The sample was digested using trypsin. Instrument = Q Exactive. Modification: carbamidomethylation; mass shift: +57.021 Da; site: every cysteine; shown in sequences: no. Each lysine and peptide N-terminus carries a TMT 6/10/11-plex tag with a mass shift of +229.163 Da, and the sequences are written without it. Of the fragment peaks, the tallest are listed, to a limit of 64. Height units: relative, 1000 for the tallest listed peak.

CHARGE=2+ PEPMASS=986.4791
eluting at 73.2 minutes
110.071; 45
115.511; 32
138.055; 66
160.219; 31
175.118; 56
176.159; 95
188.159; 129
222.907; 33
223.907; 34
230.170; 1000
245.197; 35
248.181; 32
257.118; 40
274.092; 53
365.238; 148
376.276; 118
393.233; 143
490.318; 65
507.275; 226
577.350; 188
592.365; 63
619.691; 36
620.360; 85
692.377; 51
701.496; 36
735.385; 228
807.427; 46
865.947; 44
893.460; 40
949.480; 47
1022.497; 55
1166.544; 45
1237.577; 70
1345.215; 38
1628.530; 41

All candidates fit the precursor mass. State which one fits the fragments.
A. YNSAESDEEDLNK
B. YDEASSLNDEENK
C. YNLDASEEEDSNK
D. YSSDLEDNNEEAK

Best fit: C

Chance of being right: 0.99
Peak identities: 230.170 [intact tag], 365.238 [a1], 376.276 [y1], 393.233 [b1], 490.318 [y2], 507.275 [b2], 577.350 [y3], 592.365 [a3], 620.360 [b3], 692.377 [y4], 735.385 [b4], 893.460 [b6], 1022.497 [b7], 1166.544 [y8], 1237.577 [y9]